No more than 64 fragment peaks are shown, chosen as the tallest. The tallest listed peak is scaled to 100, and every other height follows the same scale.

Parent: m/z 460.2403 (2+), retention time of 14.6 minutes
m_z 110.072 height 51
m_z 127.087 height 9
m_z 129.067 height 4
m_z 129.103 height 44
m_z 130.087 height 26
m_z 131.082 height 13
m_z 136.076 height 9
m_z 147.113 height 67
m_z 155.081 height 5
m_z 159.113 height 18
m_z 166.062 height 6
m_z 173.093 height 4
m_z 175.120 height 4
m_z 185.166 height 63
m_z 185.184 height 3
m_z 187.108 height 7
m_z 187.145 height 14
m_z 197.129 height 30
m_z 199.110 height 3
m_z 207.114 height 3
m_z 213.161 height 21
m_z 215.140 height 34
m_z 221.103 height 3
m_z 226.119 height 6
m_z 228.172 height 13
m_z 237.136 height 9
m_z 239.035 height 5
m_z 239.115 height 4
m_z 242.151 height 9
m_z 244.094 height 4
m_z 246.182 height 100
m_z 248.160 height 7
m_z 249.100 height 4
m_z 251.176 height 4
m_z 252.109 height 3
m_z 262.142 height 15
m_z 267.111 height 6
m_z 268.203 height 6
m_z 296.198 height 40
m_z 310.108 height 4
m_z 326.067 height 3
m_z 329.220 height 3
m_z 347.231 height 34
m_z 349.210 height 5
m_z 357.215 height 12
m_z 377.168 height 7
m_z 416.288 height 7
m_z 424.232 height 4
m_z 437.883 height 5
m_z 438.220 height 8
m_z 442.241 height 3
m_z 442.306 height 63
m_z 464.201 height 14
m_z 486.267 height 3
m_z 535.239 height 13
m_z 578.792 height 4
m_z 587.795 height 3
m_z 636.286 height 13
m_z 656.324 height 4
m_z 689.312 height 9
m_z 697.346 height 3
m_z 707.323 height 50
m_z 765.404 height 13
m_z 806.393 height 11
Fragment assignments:
129.103: y1-H2O
130.087: y1-NH3
147.113: y1
185.166: a2
213.161: b2
262.142: y2
377.168: y3
464.201: y4
535.239: y5
636.286: y6
689.312: y7-H2O
707.323: y7
806.393: y8
Interpretation: LVATASDDK
Confidence: confident
Modifications: none; Molecular formula: C38H66N10O16; Calculated mass: 918.4658 Da; Precursor error: +0.2 ppm; Backbone bonds with an ion: 8 of 8; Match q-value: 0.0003; Protein match: POC1 centriolar protein homolog (Poc1, Q9VU65)

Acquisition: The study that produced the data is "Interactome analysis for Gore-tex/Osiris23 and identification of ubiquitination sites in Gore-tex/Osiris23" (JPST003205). The biological material was derived from Drosophila melanogaster. S2 cells transfected with HA- or Flag-tagged Gox; RIPA lysis; immunoprecipitation with antibody magnetic beads; digestion; nanoLC C18 with LTQ-Orbitrap Velos Pro (CID, experiment 1) or Orbitrap Eclipse with Aurora column (HCD, experiments 2-3), data-dependent. The sample: strain: Schneider 2 (S2) cells; material: cultured cells; medium: Sf-900II serum-free medium. The digest was prepared with trypsin.